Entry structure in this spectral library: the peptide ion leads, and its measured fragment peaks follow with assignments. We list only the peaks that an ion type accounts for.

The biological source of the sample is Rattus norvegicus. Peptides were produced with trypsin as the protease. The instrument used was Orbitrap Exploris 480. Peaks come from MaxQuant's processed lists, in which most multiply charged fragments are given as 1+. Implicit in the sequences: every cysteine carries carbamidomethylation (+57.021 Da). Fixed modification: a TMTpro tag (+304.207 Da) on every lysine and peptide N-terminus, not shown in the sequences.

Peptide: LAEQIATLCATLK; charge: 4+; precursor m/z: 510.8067
173.092 16 internal AT
201.087 7 internal AE
390.303 9 a1
418.298 64 b1
451.319 100 y1
489.334 74 b2
564.402 54 y2
618.378 46 b3
665.451 22 y3
746.433 86 b4
859.517 14 b5
Conf.: 99%

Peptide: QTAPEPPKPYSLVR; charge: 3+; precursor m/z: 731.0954
175.118 76 y1
305.214 40 intact tag
433.272 45 b1
534.320 46 b2
577.364 9 a3
605.356 100 b3
734.418 49 y6
803.454 38 a5
831.450 96 b5
1263.761 10 y8
1586.916 100 y11
Conf.: 99%

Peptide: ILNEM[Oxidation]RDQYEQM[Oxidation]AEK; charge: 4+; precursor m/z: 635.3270
136.075 40 immonium Y
201.086 3 internal AE
244.092 3 internal NE
281.679 6 y2-H2O 2+
305.214 17 intact tag
390.302 3 a1
418.297 25 b1
451.319 100 y1
454.743 4 y5-H2O 2+
531.382 9 b2
562.350 14 y2-H2O
580.361 62 y2
645.423 7 b3
651.397 64 y3
774.468 3 b4
1128.632 10 b7-CH4SO
1192.630 13 b7
1256.689 14 b8-CH4SO
1320.686 62 b8
1419.752 10 b9-CH4SO
1483.748 55 b9
1548.793 46 b10-CH4SO
1584.797 23 a10
1612.790 84 b10
1676.853 20 b11-CH4SO
1723.828 9 b11-NH3
Conf.: 99%